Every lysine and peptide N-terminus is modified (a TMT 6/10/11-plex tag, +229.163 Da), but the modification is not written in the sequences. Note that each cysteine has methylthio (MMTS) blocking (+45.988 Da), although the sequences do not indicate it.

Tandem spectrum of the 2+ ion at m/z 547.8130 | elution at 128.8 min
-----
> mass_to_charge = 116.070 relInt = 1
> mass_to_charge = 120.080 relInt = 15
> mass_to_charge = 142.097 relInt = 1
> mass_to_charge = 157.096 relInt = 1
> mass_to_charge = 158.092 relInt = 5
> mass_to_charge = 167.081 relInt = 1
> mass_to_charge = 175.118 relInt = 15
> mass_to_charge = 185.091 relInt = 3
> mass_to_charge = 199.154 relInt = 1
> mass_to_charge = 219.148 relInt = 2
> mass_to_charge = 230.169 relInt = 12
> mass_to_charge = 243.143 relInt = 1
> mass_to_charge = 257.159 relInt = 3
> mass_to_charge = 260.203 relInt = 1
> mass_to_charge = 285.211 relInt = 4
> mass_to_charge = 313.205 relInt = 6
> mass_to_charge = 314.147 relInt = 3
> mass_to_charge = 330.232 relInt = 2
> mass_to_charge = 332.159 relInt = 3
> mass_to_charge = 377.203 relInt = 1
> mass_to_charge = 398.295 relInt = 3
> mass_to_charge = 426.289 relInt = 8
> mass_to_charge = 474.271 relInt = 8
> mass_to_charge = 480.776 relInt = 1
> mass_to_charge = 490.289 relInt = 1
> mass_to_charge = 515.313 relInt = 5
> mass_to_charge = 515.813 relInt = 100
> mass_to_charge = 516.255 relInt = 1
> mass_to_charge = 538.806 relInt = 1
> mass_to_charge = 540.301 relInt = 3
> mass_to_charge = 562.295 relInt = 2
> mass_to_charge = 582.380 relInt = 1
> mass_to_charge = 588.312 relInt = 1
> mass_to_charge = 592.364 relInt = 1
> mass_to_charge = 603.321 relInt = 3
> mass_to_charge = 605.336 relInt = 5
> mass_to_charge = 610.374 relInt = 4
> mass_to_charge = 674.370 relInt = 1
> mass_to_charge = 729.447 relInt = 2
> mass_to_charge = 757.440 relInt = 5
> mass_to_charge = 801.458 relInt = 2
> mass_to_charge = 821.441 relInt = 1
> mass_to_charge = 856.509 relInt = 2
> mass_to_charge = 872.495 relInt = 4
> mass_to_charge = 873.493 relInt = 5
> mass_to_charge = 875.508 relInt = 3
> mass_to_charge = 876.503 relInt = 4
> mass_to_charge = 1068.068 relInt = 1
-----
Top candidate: M[+15.9949]LPSFVR
Confidence: near certain, 99%
Formula: C47[13C]4H84N11[15N]O12S
Theoretical neutral mass: 1093.6157 Da
Error: -3.9 ppm
Bond coverage: 5 of 6
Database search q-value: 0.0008
Source protein: Hexokinase-1 (Hk1, P05708)
Position in protein: 511-517
Taxon: Rattus norvegicus
Explained peaks:
-----
> mass_to_charge = 116.070 relInt = 1 ann = n/a
> mass_to_charge = 120.080 relInt = 15 ann = imm. F
> mass_to_charge = 142.097 relInt = 1 ann = n/a
> mass_to_charge = 157.096 relInt = 1 ann = n/a
> mass_to_charge = 158.092 relInt = 5 ann = y1-NH3
> mass_to_charge = 167.081 relInt = 1 ann = n/a
> mass_to_charge = 175.118 relInt = 15 ann = y1
> mass_to_charge = 185.091 relInt = 3 ann = n/a
> mass_to_charge = 199.154 relInt = 1 ann = n/a
> mass_to_charge = 219.148 relInt = 2 ann = n/a
> mass_to_charge = 230.169 relInt = 12 ann = cleaved tag
> mass_to_charge = 243.143 relInt = 1 ann = n/a
> mass_to_charge = 257.159 relInt = 3 ann = y2-NH3
> mass_to_charge = 260.203 relInt = 1 ann = n/a
> mass_to_charge = 285.211 relInt = 4 ann = n/a
> mass_to_charge = 313.205 relInt = 6 ann = n/a
> mass_to_charge = 314.147 relInt = 3 ann = n/a
> mass_to_charge = 330.232 relInt = 2 ann = n/a
> mass_to_charge = 332.159 relInt = 3 ann = n/a
> mass_to_charge = 377.203 relInt = 1 ann = b1
> mass_to_charge = 398.295 relInt = 3 ann = n/a
> mass_to_charge = 426.289 relInt = 8 ann = b2-CH4SO
> mass_to_charge = 474.271 relInt = 8 ann = n/a
> mass_to_charge = 480.776 relInt = 1 ann = n/a
> mass_to_charge = 490.289 relInt = 1 ann = b2
> mass_to_charge = 515.313 relInt = 5 ann = n/a
> mass_to_charge = 515.813 relInt = 100 ann = parent-CH4SO^2
> mass_to_charge = 516.255 relInt = 1 ann = n/a
> mass_to_charge = 538.806 relInt = 1 ann = parent-H2O^2
> mass_to_charge = 540.301 relInt = 3 ann = n/a
> mass_to_charge = 562.295 relInt = 2 ann = n/a
> mass_to_charge = 582.380 relInt = 1 ann = n/a
> mass_to_charge = 588.312 relInt = 1 ann = y5-NH3
> mass_to_charge = 592.364 relInt = 1 ann = n/a
> mass_to_charge = 603.321 relInt = 3 ann = n/a
> mass_to_charge = 605.336 relInt = 5 ann = y5
> mass_to_charge = 610.374 relInt = 4 ann = b4-CH4SO
> mass_to_charge = 674.370 relInt = 1 ann = b4
> mass_to_charge = 729.447 relInt = 2 ann = n/a
> mass_to_charge = 757.440 relInt = 5 ann = b5-CH4SO
> mass_to_charge = 801.458 relInt = 2 ann = n/a
> mass_to_charge = 821.441 relInt = 1 ann = b5
> mass_to_charge = 856.509 relInt = 2 ann = b6-CH4SO
> mass_to_charge = 872.495 relInt = 4 ann = n/a
> mass_to_charge = 873.493 relInt = 5 ann = n/a
> mass_to_charge = 875.508 relInt = 3 ann = n/a
> mass_to_charge = 876.503 relInt = 4 ann = n/a
> mass_to_charge = 1068.068 relInt = 1 ann = n/a
-----

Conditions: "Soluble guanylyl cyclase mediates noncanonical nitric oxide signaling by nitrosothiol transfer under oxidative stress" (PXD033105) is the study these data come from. Species in the dataset: Mus musculus and Rattus norvegicus. Proteins were subjected to digestion with trypsin. The data come from Q Exactive HF.